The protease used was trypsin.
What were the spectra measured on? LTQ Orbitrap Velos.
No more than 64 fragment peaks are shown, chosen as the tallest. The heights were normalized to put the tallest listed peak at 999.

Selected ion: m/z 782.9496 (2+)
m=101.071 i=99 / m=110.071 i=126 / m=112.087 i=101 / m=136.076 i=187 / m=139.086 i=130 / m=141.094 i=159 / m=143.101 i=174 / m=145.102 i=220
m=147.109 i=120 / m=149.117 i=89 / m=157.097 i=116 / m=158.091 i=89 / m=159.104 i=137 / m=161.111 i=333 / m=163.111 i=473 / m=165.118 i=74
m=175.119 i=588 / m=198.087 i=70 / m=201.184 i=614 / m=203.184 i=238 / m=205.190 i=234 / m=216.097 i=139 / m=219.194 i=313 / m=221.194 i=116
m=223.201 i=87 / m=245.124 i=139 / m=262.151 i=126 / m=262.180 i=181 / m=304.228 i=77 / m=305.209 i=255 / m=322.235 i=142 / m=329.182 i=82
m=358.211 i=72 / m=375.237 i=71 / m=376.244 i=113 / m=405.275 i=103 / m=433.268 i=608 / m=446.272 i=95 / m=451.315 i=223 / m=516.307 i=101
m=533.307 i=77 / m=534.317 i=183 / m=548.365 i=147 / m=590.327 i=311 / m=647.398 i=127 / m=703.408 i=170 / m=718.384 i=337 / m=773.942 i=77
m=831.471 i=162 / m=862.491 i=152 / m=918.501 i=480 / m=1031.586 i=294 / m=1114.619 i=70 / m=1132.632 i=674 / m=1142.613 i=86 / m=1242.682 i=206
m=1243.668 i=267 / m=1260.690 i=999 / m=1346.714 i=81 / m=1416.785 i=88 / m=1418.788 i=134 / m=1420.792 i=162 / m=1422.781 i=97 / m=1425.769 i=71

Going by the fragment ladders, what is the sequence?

The precursor has m/z 782.9496 and charge 2+, which gives a neutral mass of 1563.885 Da.

In the y series, reading runs from the C-terminus and begins at water plus a proton (19.018):
y1 175.119: +156.101 = R
y2 262.151: +87.032 = S
y3 375.237: +113.086 = L/I
y4 446.272: +71.035 = A
y5 533.307: +87.035 = S
y6 590.327: +57.020 = G
y7 703.408: +113.081 = L/I
y8 831.471: +128.063 = Q
y9 918.501: +87.030 = S
y10 1031.586: +113.085 = L/I
y11 1132.632: +101.046 = T
Interval from the last y ion to the full peptide (MH+): 432.26 = Q with the terminal +304.21

For the b series, read from the N-terminus and start from a proton (1.007):
b1 433.268: +432.261 = Q with the terminal +304.21
b2 534.317: +101.049 = T
b3 647.398: +113.081 = L/I
b5 862.491: +215.093 = a gap that could be N + T, or Q + S

We match the spectrum to (itraq8)-QTLSQLGSALSR, calculated mass 1563.889 Da. Telling L from I takes more than these masses.

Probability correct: 99%
Peak annotations:
175.12 → y1
262.15 → y2
375.24 → y3
446.27 → y4
533.31 → y5
590.33 → y6
703.41 → y7
831.47 → y8
918.50 → y9
1031.59 → y10
1132.63 → y11
433.27 → b1
534.32 → b2
647.40 → b3
862.49 → b5
158.09 → y1-NH3
245.12 → y2-NH3
358.21 → y3-NH3
1114.62 → y11-H2O
516.31 → b2-H2O
405.28 → a1
773.94 → p-H2O 2+
198.09 → internal-GSA-H2O
216.10 → internal-GSA
329.18 → internal-LSQ
101.07 → imm(Q)
112.09 → imm(R-NH3)